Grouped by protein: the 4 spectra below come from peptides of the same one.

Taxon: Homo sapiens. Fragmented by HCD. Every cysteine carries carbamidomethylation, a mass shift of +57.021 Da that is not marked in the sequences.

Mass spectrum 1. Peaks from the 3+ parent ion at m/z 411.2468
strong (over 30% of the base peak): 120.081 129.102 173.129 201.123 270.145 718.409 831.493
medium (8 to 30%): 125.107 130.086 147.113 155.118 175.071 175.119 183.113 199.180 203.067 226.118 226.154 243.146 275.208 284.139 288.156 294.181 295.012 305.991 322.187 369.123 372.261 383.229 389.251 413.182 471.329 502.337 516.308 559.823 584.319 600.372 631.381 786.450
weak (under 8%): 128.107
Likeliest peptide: LSSLLSELNKK
Match confidence: 99%
Marked peaks: 129.10 (y1-H2O), 130.09 (y1-NH3), 147.11 (y1), 173.13 (a2), 175.07 (SS internal), 183.11 (b2-H2O), 201.12 (b2), 243.15 (NK internal), 270.15 (b3-H2O), 275.21 (y2), 288.16 (b3), 383.23 (b4-H2O), 389.25 (y3), 502.34 (y4), 516.31 (y9++), 559.82 (y10++), 631.38 (y5), 718.41 (y6), 831.49 (y7)

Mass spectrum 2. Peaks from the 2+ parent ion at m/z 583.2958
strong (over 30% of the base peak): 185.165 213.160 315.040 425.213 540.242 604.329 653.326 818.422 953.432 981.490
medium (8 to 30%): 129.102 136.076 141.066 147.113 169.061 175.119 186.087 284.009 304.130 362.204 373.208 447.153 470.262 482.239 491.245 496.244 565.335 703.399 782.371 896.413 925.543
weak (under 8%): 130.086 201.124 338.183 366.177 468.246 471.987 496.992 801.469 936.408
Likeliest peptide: VLGNELN[Deamidated]SYR
Match confidence: 99%
Marked peaks: 136.08 (immonium Y), 175.12 (y1), 185.17 (a2), 213.16 (b2), 338.18 (y2), 425.21 (y3), 496.24 (b5-NH3), 540.24 (y4), 653.33 (y5), 782.37 (y6), 896.41 (y7), 936.41 (y8-NH3), 953.43 (y8)

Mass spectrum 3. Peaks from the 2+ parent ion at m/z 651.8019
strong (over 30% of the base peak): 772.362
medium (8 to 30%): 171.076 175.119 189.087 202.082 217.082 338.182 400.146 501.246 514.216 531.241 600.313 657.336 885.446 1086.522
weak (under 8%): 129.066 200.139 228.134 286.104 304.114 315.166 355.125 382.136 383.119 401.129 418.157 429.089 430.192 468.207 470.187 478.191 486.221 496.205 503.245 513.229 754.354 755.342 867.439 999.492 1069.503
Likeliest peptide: TDSNLN[Deamidated]GVYYR
Match confidence: 99%
Marked peaks: 175.12 (y1), 189.09 (a2), 200.14 (NL-CO internal), 202.08 (SN internal), 217.08 (b2), 228.13 (NL internal), 286.10 (b3-H2O), 304.11 (b3), 315.17 (SNL internal), 338.18 (y2), 400.15 (b4-H2O), 401.13 (b4-NH3), 418.16 (b4), 430.19 (DSNL internal), 501.25 (y3), 503.25 (a5), 513.23 (b5-H2O), 514.22 (b5-NH3), 531.24 (b5), 600.31 (y4), 657.34 (y5), 755.34 (y6-NH3), 772.36 (y6), 885.45 (y7), 999.49 (y8), 1069.50 (y9-NH3), 1086.52 (y9)

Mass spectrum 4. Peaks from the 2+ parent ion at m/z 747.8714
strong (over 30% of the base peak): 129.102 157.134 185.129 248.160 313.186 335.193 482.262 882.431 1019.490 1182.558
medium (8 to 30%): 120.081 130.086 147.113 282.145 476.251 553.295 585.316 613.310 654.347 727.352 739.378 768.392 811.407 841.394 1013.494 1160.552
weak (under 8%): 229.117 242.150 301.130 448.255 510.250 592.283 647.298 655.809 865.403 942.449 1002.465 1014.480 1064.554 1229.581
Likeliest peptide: ALQYHNNTAFSTK
Match confidence: 99%
Marked peaks: 120.08 (immonium F), 129.10 (y1-H2O), 130.09 (y1-NH3), 147.11 (y1), 157.13 (a2), 185.13 (b2), 242.15 (LQ internal), 248.16 (y2), 301.13 (YH internal), 313.19 (b3), 335.19 (y3), 448.26 (a4), 476.25 (b4), 482.26 (y4), 510.25 (y9++), 553.30 (y5), 585.32 (a5), 613.31 (b5), 647.30 (y11-NH3++), 654.35 (y6), 655.81 (y11++), 727.35 (b6), 768.39 (y7), 841.39 (b7), 865.40 (y8-NH3), 882.43 (y8), 942.45 (b8), 1002.47 (y9-NH3), 1019.49 (y9), 1160.55 (b10), 1182.56 (y10), 1229.58 (b11-H2O)

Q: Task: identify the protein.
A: Angiopoietin-related protein 7 (ANGPTL7, O43827).

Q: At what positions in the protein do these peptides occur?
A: LSSLLSELNKK (59-69), VLGNELNSYR (239-248), ALQYHNNTAFSTK (262-274), TDSNLNGVYYR (299-309).

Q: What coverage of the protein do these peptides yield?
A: covered=45; length=346 residues; coverage=13%